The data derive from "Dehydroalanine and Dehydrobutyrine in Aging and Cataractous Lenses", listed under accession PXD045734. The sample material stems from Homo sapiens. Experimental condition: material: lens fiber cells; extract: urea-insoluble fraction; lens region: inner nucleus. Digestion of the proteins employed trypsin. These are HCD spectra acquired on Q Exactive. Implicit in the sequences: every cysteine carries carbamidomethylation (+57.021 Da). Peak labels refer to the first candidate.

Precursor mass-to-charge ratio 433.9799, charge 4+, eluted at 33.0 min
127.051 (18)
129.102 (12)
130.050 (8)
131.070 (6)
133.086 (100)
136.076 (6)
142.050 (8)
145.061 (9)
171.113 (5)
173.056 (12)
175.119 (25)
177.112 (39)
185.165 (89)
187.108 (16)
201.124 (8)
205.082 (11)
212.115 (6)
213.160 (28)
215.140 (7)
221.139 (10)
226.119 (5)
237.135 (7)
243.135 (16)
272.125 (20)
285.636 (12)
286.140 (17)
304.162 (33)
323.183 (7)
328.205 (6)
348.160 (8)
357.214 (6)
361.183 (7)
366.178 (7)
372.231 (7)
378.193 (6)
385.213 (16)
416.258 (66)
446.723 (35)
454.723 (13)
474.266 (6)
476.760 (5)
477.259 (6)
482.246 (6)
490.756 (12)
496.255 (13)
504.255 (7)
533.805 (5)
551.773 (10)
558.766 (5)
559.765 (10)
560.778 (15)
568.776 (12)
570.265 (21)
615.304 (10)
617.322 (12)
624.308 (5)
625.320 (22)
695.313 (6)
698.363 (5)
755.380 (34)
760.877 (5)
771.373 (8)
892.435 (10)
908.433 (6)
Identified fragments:
- y1, 175.119
- a2, 185.165
- b2, 213.160
- internal-GDV, 272.125
- y4 2+, 285.636
- internal-LGD, 286.140
- y2, 304.162
- internal-GKH, 323.183
- a4, 357.214
- y6 2+, 378.193
- b4, 385.213
- y7 2+, 454.723
- b13 3+, 477.259
- y8 2+, 504.255
- y9 2+, 568.776
- y4, 570.265
- y10 2+, 625.320
- y5, 698.363
- y6, 755.380
- y13 2+, 760.877
- y7, 908.433
Assignment: VLGDVIEVH(+15.99)GKHEER 70%; alternatively anything else 30%